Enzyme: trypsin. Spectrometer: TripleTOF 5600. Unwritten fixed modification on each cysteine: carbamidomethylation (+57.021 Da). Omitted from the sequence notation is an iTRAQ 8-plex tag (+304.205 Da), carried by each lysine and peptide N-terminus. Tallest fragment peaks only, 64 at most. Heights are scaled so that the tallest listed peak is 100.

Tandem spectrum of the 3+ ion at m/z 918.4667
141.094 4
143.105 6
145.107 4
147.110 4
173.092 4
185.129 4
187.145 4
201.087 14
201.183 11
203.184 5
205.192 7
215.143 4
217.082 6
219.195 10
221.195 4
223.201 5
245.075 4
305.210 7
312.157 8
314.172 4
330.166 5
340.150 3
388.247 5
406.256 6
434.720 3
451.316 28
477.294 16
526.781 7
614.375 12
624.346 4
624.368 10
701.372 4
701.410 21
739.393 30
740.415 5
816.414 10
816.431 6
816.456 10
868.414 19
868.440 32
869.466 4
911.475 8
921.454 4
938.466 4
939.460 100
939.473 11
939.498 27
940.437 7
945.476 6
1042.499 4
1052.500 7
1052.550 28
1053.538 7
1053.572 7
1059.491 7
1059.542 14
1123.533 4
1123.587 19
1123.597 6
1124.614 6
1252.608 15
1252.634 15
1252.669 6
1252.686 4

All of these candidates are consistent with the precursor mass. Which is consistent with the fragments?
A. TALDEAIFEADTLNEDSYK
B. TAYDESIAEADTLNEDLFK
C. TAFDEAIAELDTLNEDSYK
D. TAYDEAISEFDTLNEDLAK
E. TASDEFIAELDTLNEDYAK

TAFDEAIAELDTLNEDSYK, candidate C. Series b and y, matched ions: 9 for A, 3 for B, 15 for C, 3 for D and 3 for E.

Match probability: 99%
Fragment assignments: 305.210 whole tag; 314.172 EAI internal; 330.166 LDT internal; 406.256 b1; 451.316 y1; 477.294 b2; 614.375 y2; 624.368 b3; 701.410 y3; 739.393 b4; 816.431 y4; 868.440 b5; 911.475 a6; 921.454 b6-H2O; 939.473 b6; 945.476 y5; 1042.499 y6-NH3; 1052.550 b7; 1059.542 y6; 1123.597 b8; 1252.634 b9